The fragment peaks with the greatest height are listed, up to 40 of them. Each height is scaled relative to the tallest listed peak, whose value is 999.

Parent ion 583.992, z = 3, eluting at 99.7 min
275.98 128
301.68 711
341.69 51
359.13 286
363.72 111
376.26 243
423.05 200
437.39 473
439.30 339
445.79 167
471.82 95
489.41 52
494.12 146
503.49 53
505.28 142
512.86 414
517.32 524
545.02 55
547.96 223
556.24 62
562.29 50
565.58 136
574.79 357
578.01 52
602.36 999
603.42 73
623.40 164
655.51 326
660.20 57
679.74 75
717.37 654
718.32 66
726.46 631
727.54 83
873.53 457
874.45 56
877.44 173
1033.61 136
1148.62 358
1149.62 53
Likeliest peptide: (tmt)-ALAGLAFC(cam)DPEK(tmt)
Confidence: 99%
PTMs: a TMT 6/10/11-plex tag on the N-terminus, carbamidomethylation on C8 and a TMT 6/10/11-plex tag on K12; Calculated monoisotopic mass: 1748.9537 Da; Intensity explained: 84%; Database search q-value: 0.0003; From protein: Up-regulator of cell proliferation (URGCP, Q8TCY9); Location: 861-872; Neutral mass: 1748.954 Da
Annotation:
- y1, 376.26
- y2, 505.28
- y3, 602.36
- y3++, 301.68
- y4, 717.37
- y5, 877.44
- y5++, 439.30
- y6++, 512.86
- b5, 655.51
- b6, 726.46
- b6++, 363.72
- b7, 873.53
- b7++, 437.39
- b8, 1033.61
- b8++, 517.32
- b9, 1148.62
- b9++, 574.79
- b10++, 623.40
- y4++ or y1-NH3, 359.13
- parent-H2O+++, 578.01
- y3 13C, 603.42
- y4 13C, 718.32
- b6 13C, 727.54
- b7 13C, 874.45
- b9 13C, 1149.62

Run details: Sample: Homo sapiens. Recorded for this sample: fraction: 18. Proteolysis: trypsin. MS2 spectra: CID, acquired on Orbitrap Fusion Lumos. Fragment m/z values are accurate only to about 0.5.